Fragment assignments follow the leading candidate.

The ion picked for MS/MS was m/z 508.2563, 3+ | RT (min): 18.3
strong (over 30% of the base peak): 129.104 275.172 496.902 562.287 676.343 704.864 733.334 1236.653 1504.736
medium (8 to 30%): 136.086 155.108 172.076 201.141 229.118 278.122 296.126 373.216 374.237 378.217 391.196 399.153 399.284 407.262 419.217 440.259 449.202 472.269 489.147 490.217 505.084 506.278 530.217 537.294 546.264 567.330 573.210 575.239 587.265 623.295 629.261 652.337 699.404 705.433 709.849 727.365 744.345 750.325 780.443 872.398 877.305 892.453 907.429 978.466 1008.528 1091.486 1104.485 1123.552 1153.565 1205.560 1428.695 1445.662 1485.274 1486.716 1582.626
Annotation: 275.172 (y3), 374.237 (y4), 537.294 (y5), 652.337 (y6), 780.443 (y7), 440.259 (y8^2+), 1008.528 (y9), 1123.552 (y10), 562.287 (y10^2+), 1236.653 (y11), 676.343 (y12^2+), 704.864 (y13^2+), 172.076 (b2), 575.239 (b10^2+), 449.202 (int DYVA)
Best hit: NGDLDEVKDYVAKG
Estimated probability: 99%
Next best: n/a
Mods: none; Calculated mass: 1521.7311 Da; Share of listed intensity explained: 35%; Bonds covered: 11 of 13; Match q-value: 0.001; Protein: Myotrophin (MTPN, P58546); Taxon: Homo sapiens; Neutral mass: 1521.747 Da

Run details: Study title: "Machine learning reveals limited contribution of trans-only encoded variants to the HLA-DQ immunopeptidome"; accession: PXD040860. Origin (species): Homo sapiens. Sample details: run type: fraction series; strain: IHW09063; material: HLA-homozygous B lymphoblastoid cells; medium: RPMI with 15% fetal bovine serum and sodium pyruvate; extract: HLA-DQ-bound peptides (SPVL3 antibody affinity eluate); fraction: RP-HPLC fraction 19. The peptides were measured without protease digestion. The measurements were made on TripleTOF 5600.